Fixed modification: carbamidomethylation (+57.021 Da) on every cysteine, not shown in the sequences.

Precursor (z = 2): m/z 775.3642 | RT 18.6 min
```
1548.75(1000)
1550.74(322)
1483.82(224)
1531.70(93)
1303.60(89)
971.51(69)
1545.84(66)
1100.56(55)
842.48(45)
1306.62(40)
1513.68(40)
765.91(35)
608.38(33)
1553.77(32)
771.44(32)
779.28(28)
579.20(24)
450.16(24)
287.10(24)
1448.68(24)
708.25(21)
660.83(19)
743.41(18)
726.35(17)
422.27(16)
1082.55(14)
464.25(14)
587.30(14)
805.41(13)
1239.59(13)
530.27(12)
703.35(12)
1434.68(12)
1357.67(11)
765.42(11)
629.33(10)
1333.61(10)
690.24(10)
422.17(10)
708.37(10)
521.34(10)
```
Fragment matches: y3 +FKK at 422.27, y4 +V at 521.34, y5 +S at 608.38, y6 +Y at 771.44, y7 +A at 842.48, y8 +E at 971.51, y9 +E at 1100.56, y11^2+ +GY at 660.83, y12 +N at 1434.68, b3 +[Formyl]-SNG at 287.10, b4 +Y at 450.16, b5 +E at 579.20, b6 +E at 708.25, b7 +A at 779.28, y9-H2O at 1082.55, b6-H2O at 690.24, a4 at 422.17
Hits:
1. [Formyl]-SNGYEEAYSVFKK (fairly high)
Mods: formylation on the N-terminus
Elemental formula: C70H100N16O24
Precursor mass error: +2.7 ppm
Intensity explained: 17%
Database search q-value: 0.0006
Species: Mus musculus
Order not shown by the fragments: F11-K13

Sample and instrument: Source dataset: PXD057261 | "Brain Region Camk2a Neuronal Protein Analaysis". Sample source (organism): Mus musculus. Brain tissue sonicated in urea/SDS lysis buffer, lipid and nucleic acid removal, pre-clearing, enrichment of azide-labelled proteins on DBCO agarose beads, digestion, desalting; nanoElute C18 25 cm, 32 min gradient, timsTOF Pro DDA-PASEF. Sample details: extract: BONCAT-labelled protein enrichment (DBCO beads). Peptides were produced with trypsin as the protease. Which instrument? timsTOF Pro.